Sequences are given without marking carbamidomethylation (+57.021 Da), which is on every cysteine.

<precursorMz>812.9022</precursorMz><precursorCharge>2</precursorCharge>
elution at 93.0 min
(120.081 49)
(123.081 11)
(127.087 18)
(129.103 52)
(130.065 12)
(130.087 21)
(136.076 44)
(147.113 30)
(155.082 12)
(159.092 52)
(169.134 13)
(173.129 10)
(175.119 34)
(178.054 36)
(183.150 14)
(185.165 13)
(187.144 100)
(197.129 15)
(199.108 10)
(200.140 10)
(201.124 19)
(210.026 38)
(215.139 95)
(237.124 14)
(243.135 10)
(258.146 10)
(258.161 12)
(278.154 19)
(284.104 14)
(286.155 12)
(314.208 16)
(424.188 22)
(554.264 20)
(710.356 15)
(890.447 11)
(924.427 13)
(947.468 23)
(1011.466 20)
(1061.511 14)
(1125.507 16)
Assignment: TIVWNGPM[+15.9949]GVFEMK
Estimated confidence: secure
Intensity explained: 64%
Stretches of unproven order: T1-I2, G6-M8, G9-V10, F11-E12
Assignments: 120.081 immonium F; 127.087 int. GP-CO; 129.103 y1-H2O; 130.087 y1-NH3; 147.113 y1; 155.082 int. GP; 159.092 immonium W; 187.144 a2; 197.129 b2-H2O; 215.139 b2; 258.161 int. VW-CO; 278.154 y2; 286.155 int. VW; 314.208 b3; 554.264 y4; 710.356 y6; 890.447 y8-CH4SO; 947.468 y9-CH4SO; 1011.466 y9; 1061.511 y10-CH4SO; 1125.507 y10

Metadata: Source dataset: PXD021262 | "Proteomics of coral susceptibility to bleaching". The study asks how coral proteomes relate to susceptibility to thermal bleaching. Colonies of Montipora capitata were split in half; one half was heated to 30°C to induce bleaching while the other stayed at ambient 25°C, and samples were taken before bleaching and at time points through recovery. Sample details: organism: Montipora capitata; material: coral tissue and skeletal matrix. Proteolysis: trypsin. The measurements used Q Exactive as the mass spectrometer and HCD for fragmentation.